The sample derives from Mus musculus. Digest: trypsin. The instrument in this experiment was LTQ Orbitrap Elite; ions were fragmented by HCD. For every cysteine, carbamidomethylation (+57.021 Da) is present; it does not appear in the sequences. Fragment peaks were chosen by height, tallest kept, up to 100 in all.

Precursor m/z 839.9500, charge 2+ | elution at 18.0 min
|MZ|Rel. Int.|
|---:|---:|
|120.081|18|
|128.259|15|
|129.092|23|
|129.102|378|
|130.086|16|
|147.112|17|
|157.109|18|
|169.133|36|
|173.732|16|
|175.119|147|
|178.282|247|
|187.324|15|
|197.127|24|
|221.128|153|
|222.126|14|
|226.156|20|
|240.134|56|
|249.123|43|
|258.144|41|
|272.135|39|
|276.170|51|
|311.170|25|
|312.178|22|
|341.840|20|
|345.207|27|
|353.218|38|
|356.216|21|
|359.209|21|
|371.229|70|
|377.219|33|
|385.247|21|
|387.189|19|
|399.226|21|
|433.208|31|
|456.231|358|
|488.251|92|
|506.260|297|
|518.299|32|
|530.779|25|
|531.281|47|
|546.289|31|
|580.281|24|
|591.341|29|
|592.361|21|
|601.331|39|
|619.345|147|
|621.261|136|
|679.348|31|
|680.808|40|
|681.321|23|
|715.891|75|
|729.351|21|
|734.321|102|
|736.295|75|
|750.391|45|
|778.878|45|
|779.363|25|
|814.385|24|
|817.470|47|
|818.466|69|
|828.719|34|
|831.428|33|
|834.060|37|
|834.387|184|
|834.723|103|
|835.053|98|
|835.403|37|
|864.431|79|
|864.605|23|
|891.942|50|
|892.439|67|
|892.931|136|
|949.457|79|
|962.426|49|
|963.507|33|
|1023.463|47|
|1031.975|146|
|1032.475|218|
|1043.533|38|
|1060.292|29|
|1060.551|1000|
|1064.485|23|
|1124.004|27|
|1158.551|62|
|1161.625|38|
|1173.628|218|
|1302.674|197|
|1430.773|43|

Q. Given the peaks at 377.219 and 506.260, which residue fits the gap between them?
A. The gap amounts to 129.041; the matching residue is glutamate (E) at residue mass 129.043.

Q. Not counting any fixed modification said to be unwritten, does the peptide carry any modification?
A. None.

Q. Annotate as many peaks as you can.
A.
m/z 1060.551: y9
m/z 506.260: b4
m/z 1173.628: y10
m/z 1302.674: y11
m/z 221.128: a2
m/z 619.345: b5
m/z 175.119: y1
m/z 488.251: b4-H2O
m/z 864.431: y7
m/z 715.891: y12^2
m/z 371.229: int KEL
m/z 240.134: int KE-H2O
m/z 276.170: int FK
m/z 750.391: y6
m/z 1430.773: y12
m/z 249.123: b2
m/z 258.144: int KE
m/z 601.331: b5-H2O
m/z 1043.533: y9-NH3
m/z 353.218: int KEL-H2O
m/z 169.133: int PV-CO
m/z 831.428: prec-NH3^2
m/z 963.507: y8
m/z 377.219: b3
m/z 518.299: int FKEL
m/z 679.348: y5
m/z 311.170: int PVN
m/z 530.779: y9^2
m/z 197.127: int PV
m/z 399.226: b7-H2O^2
m/z 359.209: b3-H2O
m/z 157.109: y1-H2O
m/z 120.081: imm(F)

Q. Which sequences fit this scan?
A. TFKELPVNAQNYVR (confident, 99%)

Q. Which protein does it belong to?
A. Adenylosuccinate synthetase isozyme 2 (Adss2, P46664), residues 417 to 430.

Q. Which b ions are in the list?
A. b2, b3, b4 and b5.

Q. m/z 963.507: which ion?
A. m/z 963.507 is identified as y8, representing the last 8 residues (VNAQNYVR), charge 1+.